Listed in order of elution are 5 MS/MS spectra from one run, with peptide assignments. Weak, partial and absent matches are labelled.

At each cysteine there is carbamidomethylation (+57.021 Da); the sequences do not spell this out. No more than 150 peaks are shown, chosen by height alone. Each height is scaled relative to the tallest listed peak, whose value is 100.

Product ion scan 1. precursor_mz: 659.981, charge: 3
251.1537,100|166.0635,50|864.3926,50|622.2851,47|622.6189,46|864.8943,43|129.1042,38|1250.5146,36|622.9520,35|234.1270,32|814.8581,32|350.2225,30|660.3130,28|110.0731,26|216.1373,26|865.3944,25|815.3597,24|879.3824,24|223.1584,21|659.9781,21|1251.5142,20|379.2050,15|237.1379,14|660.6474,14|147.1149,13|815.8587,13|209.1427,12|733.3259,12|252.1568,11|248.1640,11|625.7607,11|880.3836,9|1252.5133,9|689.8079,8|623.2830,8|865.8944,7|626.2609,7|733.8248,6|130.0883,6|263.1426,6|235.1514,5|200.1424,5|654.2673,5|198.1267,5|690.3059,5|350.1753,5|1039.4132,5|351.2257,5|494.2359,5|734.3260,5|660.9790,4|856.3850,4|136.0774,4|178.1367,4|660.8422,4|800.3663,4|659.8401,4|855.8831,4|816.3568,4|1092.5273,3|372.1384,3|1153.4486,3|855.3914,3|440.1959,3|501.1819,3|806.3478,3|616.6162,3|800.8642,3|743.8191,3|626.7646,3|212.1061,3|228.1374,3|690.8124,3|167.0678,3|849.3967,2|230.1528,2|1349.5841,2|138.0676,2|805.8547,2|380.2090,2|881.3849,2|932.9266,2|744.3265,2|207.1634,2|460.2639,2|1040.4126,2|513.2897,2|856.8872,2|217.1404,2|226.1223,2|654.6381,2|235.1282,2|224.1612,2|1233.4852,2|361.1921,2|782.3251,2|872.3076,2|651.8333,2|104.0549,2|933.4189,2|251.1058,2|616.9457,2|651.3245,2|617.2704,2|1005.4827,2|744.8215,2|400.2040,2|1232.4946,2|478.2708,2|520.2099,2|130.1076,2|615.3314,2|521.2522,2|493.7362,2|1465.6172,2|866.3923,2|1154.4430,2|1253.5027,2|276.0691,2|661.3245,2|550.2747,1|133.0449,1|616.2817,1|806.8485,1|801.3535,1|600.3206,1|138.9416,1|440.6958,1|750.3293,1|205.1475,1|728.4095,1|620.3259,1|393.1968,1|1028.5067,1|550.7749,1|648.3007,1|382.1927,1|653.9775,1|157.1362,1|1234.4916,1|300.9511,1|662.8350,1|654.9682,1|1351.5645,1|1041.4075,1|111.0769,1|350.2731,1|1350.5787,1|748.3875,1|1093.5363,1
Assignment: IHVYSKPNCPQCDMTK
How sure: confident
Mods: only the fixed ones
Measured neutral mass: 1976.921 Da
Peak annotations: 104.0549 immonium M, 110.0731 immonium H, 111.0769 immonium H isotope, 129.1042 y1-H2O, 130.0883 y1-NH3, 130.1076 y1-H2O isotope, 133.0449 immonium C(cam), 136.0774 immonium Y, 147.1149 y1, 198.1267 internal-PQ-CO, 209.1427 internal-HV-CO, 212.1061 internal-PN, 216.1373 internal-SK, 217.1404 internal-SK isotope, 223.1584 a2, 224.1612 a2 isotope, 226.1223 internal-PQ, 230.1528 y2-H2O, 237.1379 internal-HV, 248.1640 y2, 251.1058 internal-YS, 251.1537 b2, 252.1568 b2 isotope, 263.1426 internal-VY, 276.0691 internal-CD, 350.1753 internal-VYS, 350.2225 b3, 351.2257 b3 isotope, 361.1921 y3-H2O, 372.1384 internal-PNC, 379.2050 y3, 380.2090 y3 isotope, 400.2040 internal-HVY, 440.1959 y7^2, 440.6958 y7^2 isotope, 478.2708 internal-VYSK, 494.2359 y4, 501.1819 internal-PQCD, 513.2897 b4, 520.2099 y8^2, 550.2747 b9^2, 550.7749 b9^2 isotope, 600.3206 b5, 622.2851 y15^3, 622.6189 y15^3 isotope, 622.9520 y15^3 2nd isotope, 623.2830 y15^3 3rd isotope, 625.7607 y10^2, 626.2609 y10^2 isotope, 626.7646 y10^2 2nd isotope, 653.9775 precursor-H2O^3, 654.2673 y5, 659.9781 precursor^3, 660.3130 precursor^3 isotope, 660.6474 precursor^3 2nd isotope, 660.9790 precursor^3 3rd isotope, 662.8350 b11^2, 689.8079 y11^2, 690.3059 y11^2 isotope, 690.8124 y11^2 2nd isotope, 733.3259 y12^2, 733.8248 y12^2 isotope, 734.3260 y12^2 2nd isotope, 782.3251 y6, 800.3663 b13^2, 800.8642 b13^2 isotope, 805.8547 y13-H2O^2, 806.3478 y13-NH3^2, 806.8485 y13-NH3^2 isotope, 814.8581 y13^2, 815.3597 y13^2 isotope, 815.8587 y13^2 2nd isotope, 816.3568 y13^2 3rd isotope, 855.3914 y14-H2O^2, 855.8831 y14-NH3^2, 856.3850 y14-NH3^2 isotope, 856.8872 y14-NH3^2 2nd isotope, 864.3926 y14^2, 864.8943 y14^2 isotope, 865.3944 y14^2 2nd isotope, 865.8944 y14^2 3rd isotope, 879.3824 y7, 880.3836 y7 isotope, 881.3849 y7 2nd isotope, 932.9266 y15^2, 1039.4132 y8, 1040.4126 y8 isotope, 1041.4075 y8 2nd isotope, 1153.4486 y9, 1154.4430 y9 isotope, 1232.4946 y10-H2O, 1233.4852 y10-NH3, 1234.4916 y10-NH3 isotope, 1250.5146 y10, 1251.5142 y10 isotope, 1252.5133 y10 2nd isotope

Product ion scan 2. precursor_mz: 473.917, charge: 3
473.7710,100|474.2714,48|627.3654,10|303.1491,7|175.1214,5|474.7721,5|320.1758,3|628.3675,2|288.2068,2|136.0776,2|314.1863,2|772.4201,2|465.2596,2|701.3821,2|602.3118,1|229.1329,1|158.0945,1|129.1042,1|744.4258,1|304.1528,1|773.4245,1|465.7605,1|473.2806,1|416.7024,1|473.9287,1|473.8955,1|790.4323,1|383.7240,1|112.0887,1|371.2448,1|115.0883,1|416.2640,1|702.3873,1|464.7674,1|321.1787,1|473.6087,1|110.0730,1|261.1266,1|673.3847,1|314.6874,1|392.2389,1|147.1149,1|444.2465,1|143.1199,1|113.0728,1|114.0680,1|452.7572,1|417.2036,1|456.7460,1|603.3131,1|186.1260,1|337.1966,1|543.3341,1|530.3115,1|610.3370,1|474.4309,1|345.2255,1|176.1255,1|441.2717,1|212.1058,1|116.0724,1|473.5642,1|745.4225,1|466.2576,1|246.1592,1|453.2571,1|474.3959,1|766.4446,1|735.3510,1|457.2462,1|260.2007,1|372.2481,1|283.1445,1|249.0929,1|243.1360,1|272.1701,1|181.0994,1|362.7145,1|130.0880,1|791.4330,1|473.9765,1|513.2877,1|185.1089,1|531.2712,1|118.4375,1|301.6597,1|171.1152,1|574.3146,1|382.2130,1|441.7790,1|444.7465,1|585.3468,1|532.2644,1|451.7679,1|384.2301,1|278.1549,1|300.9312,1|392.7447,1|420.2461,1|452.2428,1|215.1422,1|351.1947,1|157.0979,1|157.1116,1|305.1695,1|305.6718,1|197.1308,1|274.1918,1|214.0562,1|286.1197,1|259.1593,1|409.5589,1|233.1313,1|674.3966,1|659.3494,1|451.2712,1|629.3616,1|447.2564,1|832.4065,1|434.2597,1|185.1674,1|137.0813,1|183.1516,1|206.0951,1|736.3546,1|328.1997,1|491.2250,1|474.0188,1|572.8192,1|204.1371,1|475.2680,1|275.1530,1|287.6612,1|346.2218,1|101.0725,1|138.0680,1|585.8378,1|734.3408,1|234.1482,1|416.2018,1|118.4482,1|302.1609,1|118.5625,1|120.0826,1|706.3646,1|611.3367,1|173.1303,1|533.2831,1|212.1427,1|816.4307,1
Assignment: TM(+15.99)IELDGTPNKGK
How sure: probable
Mods: oxidation on M2
Measured neutral mass: 1418.729 Da
Peak annotations: 129.1042 y1-H2O, 130.0880 y1-NH3, 147.1149 y1, 186.1260 y2-H2O, 204.1371 y2, 249.0929 b2, 272.1701 y5^2, 314.1863 y6-NH3^2, 314.6874 y6-NH3^2 isotope, 456.7460 y9-NH3^2, 457.2462 y9-NH3^2 isotope, 465.2596 y9^2, 465.7605 y9^2 isotope, 466.2576 y9^2 2nd isotope, 491.2250 b4, 543.3341 y5, 627.3654 y6-NH3, 628.3675 y6-NH3 isotope, 816.4307 y8

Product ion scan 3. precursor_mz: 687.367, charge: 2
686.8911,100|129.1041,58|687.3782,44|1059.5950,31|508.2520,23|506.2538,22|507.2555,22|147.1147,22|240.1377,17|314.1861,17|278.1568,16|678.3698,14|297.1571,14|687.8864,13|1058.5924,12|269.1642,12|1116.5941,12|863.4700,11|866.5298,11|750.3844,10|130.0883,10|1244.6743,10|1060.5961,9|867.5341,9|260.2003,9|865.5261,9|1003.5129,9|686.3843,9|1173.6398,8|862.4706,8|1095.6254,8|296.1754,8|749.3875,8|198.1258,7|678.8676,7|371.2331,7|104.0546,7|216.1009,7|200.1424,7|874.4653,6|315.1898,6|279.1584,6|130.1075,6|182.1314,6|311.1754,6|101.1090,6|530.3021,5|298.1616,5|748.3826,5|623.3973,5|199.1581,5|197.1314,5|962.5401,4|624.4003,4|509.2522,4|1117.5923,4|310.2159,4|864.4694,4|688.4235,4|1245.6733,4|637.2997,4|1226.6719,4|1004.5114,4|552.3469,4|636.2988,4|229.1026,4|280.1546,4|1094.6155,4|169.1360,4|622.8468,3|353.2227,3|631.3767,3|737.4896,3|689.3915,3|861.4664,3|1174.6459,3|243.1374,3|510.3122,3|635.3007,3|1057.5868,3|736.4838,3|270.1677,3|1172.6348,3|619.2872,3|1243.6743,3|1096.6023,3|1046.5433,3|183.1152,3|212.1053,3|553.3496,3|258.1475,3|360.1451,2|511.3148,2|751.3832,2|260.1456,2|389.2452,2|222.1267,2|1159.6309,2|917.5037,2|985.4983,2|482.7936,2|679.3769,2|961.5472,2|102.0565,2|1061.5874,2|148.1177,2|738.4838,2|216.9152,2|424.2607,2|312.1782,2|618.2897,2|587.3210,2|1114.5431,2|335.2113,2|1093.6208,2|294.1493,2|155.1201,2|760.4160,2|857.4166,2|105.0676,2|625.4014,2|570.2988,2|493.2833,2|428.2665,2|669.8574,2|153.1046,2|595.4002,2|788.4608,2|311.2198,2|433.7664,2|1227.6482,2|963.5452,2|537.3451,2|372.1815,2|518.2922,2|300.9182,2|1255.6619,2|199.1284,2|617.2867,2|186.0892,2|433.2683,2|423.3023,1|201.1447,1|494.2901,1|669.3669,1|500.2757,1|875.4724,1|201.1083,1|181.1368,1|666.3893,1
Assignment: EKLENELEELK
How sure: probable
Mods: none
Measured neutral mass: 1372.719 Da
Peak annotations: 101.1090 immonium K, 102.0565 a1, 129.1041 y1-H2O, 130.0883 y1-NH3, 130.1075 y1-H2O isotope, 147.1147 y1, 148.1177 y1 isotope, 240.1377 b2-H2O, 258.1475 b2, 260.2003 y2, 353.2227 b3-H2O, 371.2331 b3, 372.1815 b6^2, 389.2452 y3, 500.2757 b4, 518.2922 y4, 622.8468 y10^2, 631.3767 y5, 678.3698 precursor-H2O^2, 678.8676 precursor-H2O^2 isotope, 760.4160 y6, 874.4653 y7, 875.4724 y7 isotope, 985.4983 b8, 1003.5129 y8, 1004.5114 y8 isotope, 1114.5431 b9, 1116.5941 y9, 1117.5923 y9 isotope, 1226.6719 y10-H2O, 1244.6743 y10, 1245.6733 y10 isotope
Likely interfering peptide: KANPVILEPMMK (2+), giving 200.1424 b2, 278.1568 y2, 314.1861 b3, 506.2538 y4, 510.3122 b5, 623.3973 b6, 635.3007 y5, 736.4838 b7, 748.3826 y6, 861.4664 y7, 865.5261 b8, 1057.5868 y9, 1093.6208 b10

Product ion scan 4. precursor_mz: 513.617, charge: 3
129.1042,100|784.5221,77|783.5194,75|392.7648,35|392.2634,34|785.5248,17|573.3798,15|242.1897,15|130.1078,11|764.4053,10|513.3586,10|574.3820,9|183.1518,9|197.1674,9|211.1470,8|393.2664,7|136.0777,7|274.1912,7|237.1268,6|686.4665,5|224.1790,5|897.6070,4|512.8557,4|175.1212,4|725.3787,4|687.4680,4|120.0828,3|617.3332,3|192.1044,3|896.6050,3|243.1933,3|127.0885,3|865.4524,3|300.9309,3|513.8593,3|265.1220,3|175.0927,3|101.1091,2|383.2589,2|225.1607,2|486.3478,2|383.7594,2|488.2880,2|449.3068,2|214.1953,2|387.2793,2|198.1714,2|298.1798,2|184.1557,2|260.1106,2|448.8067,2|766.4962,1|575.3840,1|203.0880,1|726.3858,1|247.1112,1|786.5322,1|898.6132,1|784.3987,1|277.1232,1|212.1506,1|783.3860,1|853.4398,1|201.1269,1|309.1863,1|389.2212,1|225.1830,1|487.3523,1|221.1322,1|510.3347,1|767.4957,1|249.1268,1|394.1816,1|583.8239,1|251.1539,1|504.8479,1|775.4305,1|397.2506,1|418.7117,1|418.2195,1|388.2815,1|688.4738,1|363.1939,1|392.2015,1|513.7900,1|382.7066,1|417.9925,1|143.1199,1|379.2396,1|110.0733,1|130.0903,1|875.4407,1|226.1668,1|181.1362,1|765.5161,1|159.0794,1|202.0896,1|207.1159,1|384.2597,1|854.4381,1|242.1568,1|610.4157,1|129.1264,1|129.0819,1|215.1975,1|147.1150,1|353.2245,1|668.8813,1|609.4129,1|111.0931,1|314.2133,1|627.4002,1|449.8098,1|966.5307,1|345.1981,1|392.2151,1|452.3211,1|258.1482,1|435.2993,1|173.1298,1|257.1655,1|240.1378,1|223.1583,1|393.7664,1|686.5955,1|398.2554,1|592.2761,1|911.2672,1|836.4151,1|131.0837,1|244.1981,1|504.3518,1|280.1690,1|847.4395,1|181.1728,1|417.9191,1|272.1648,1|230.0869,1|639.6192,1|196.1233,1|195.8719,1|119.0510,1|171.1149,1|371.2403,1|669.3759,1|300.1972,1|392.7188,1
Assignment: AMGLSLLQPSHASAR
How sure: possible
Measured neutral mass: 1537.829 Da
Peak annotations: 110.0733 immonium H, 175.0927 a2, 175.1212 y1, 203.0880 b2, 260.1106 b3, 363.1939 y7^2, 418.2195 y8-H2O^2, 418.7117 y8-NH3^2, 583.8239 y11^2, 668.8813 y13^2, 725.3787 y7, 726.3858 y7 isotope, 836.4151 y8-NH3, 853.4398 y8, 854.4381 y8 isotope, 966.5307 y9

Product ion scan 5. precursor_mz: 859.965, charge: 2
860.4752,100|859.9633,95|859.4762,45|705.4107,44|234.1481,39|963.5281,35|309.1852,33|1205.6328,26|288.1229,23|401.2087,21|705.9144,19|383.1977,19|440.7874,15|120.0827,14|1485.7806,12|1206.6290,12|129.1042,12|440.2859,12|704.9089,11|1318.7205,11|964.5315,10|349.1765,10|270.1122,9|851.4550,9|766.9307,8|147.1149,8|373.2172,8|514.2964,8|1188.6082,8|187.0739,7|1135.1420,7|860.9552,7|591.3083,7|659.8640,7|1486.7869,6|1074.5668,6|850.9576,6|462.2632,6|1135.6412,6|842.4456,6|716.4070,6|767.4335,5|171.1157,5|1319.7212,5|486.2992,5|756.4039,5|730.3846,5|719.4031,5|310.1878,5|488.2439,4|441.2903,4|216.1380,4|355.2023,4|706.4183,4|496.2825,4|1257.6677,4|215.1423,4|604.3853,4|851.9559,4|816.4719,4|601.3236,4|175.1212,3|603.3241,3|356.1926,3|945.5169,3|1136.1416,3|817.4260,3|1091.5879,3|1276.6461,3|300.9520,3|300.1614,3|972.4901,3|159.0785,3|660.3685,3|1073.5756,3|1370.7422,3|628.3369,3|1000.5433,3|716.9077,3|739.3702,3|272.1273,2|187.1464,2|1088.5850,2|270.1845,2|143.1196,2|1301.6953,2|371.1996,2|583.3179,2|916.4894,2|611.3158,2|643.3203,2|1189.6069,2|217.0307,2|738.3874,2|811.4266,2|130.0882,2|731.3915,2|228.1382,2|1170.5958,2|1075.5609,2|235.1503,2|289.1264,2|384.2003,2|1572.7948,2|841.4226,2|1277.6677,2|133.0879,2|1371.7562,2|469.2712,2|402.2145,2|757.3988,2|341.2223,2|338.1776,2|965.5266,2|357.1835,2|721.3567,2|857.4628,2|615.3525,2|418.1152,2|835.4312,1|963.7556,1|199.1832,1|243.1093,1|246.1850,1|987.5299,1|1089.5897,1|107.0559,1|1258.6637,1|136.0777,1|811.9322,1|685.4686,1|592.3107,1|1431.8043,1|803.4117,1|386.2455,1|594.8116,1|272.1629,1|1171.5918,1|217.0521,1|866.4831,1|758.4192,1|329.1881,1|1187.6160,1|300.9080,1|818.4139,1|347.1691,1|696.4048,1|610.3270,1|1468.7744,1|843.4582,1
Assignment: GETLINQPFKELDSK
How sure: confident
Mods: none
Measured neutral mass: 1717.915 Da
Peak annotations: 120.0827 immonium F, 129.1042 y1-H2O, 130.0882 y1-NH3, 147.1149 y1, 159.0785 a2, 187.0739 b2, 187.1464 internal-TL-CO, 215.1423 internal-TL, 216.1380 y2-H2O, 228.1382 internal-IN, 234.1481 y2, 235.1503 y2 isotope, 270.1122 b3-H2O, 288.1229 b3, 289.1264 b3 isotope, 341.2223 internal-LIN, 349.1765 y3, 383.1977 b4-H2O, 384.2003 b4-H2O isotope, 401.2087 b4, 402.2145 b4 isotope, 462.2632 y4, 486.2992 a5, 496.2825 b5-H2O, 514.2964 b5, 591.3083 y5, 592.3107 y5 isotope, 594.8116 y10-NH3^2, 603.3241 y10^2, 610.3270 b6-H2O, 611.3158 b6-NH3, 628.3369 b6, 659.8640 y11^2, 660.3685 y11^2 isotope, 716.4070 y12^2, 716.9077 y12^2 isotope, 719.4031 y6, 730.3846 internal-PFKELD, 731.3915 internal-PFKELD isotope, 738.3874 b7-H2O, 739.3702 b7-NH3, 756.4039 b7, 758.4192 y13-NH3^2, 766.9307 y13^2, 767.4335 y13^2 isotope, 850.9576 precursor-H2O^2, 851.4550 precursor-NH3^2, 851.9559 precursor-NH3^2 isotope, 859.9633 precursor^2, 945.5169 y8-H2O, 963.5281 y8, 964.5315 y8 isotope, 965.5266 y8 2nd isotope, 1073.5756 y9-H2O, 1074.5668 y9-NH3, 1075.5609 y9-NH3 isotope, 1091.5879 y9, 1187.6160 y10-H2O, 1188.6082 y10-NH3, 1189.6069 y10-NH3 isotope, 1205.6328 y10, 1206.6290 y10 isotope, 1257.6677 b11, 1258.6637 b11 isotope, 1301.6953 y11-NH3, 1318.7205 y11, 1319.7212 y11 isotope, 1370.7422 b12, 1371.7562 b12 isotope, 1431.8043 y12, 1485.7806 b13, 1486.7869 b13 isotope

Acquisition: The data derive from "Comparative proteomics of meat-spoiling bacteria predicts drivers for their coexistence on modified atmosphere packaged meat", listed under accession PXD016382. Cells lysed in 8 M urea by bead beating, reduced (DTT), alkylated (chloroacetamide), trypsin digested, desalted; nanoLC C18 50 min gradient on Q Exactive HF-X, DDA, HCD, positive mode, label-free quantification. The sample: material: bacterial cells; medium: meat simulation medium; time: exponential growth phase. Digestion protease: trypsin. Recorded with HCD fragmentation (instrument: Q Exactive HF-X).